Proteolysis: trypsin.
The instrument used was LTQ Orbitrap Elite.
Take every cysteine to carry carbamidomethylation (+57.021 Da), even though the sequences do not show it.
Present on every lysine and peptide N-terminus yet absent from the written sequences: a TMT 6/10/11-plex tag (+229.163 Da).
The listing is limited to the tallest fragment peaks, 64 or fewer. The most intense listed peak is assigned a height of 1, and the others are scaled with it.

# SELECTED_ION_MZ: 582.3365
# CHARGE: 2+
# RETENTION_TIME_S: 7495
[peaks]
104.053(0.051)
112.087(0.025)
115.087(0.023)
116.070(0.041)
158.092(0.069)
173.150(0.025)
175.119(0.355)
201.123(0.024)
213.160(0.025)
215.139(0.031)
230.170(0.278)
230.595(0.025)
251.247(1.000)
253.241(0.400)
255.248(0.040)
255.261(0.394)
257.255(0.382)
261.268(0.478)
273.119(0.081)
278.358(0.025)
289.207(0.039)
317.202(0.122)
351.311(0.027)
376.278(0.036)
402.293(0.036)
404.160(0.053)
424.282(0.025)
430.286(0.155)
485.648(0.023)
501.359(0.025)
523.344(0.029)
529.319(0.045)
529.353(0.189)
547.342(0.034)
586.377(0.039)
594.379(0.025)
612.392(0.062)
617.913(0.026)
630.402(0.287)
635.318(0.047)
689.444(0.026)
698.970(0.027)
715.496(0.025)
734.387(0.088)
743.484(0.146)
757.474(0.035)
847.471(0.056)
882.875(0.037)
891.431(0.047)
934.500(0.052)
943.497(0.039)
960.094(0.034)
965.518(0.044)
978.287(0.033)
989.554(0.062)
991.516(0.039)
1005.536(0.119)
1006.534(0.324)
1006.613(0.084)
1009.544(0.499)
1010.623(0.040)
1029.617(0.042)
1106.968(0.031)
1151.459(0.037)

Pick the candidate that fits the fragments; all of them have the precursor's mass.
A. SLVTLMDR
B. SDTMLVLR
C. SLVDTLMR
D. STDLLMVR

Candidate A.

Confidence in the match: confident
Ions assigned: 104.053: Imm-M, 112.087: Imm-R-NH3, 158.092: y1-NH3, 175.119: y1, 230.170: cleaved tag, 273.119: y2-NH3, 289.207: a1, 317.202: b1, 402.293: a2, 404.160: y3-NH3, 430.286: b2, 501.359: a3, 529.353: b3, 612.392: b4-H2O, 630.402: b4, 635.318: y5, 715.496: a5, 734.387: y6, 743.484: b5, 847.471: y7, 989.554: b7